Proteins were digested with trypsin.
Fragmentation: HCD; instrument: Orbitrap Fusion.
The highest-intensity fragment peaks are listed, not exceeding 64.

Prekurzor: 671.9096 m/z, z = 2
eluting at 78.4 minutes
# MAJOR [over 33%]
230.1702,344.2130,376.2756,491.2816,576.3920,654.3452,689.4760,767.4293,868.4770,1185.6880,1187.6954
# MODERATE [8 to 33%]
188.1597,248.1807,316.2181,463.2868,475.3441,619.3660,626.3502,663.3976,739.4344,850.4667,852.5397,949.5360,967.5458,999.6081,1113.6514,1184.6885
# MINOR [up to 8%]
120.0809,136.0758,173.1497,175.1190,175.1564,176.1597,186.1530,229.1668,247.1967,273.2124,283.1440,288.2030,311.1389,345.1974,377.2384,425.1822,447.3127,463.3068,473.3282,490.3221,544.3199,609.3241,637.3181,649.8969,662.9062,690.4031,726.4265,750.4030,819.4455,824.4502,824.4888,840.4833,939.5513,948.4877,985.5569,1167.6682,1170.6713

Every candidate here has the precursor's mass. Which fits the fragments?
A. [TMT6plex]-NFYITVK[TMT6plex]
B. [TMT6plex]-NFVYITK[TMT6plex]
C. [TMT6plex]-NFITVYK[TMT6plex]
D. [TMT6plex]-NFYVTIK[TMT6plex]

The peptide is [TMT6plex]-NFYITVK[TMT6plex] (A).

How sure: 99%
What each peak is:
120.0809,imm. F
136.0758,imm. Y
230.1702,whole tag
283.1440,FY-28 internal
311.1389,FY internal
316.2181,a1
344.2130,b1
376.2756,y1
463.2868,a2
475.3441,y2
491.2816,b2
576.3920,y3
626.3502,a3
637.3181,b3-17
654.3452,b3
662.9062,precursor-18^2+
663.3976,precursor-17^2+
689.4760,y4
739.4344,a4
750.4030,b4-17
767.4293,b4
840.4833,a5
850.4667,b5-18
852.5397,y5
868.4770,b5
939.5513,a6
949.5360,b6-18
967.5458,b6
999.6081,y6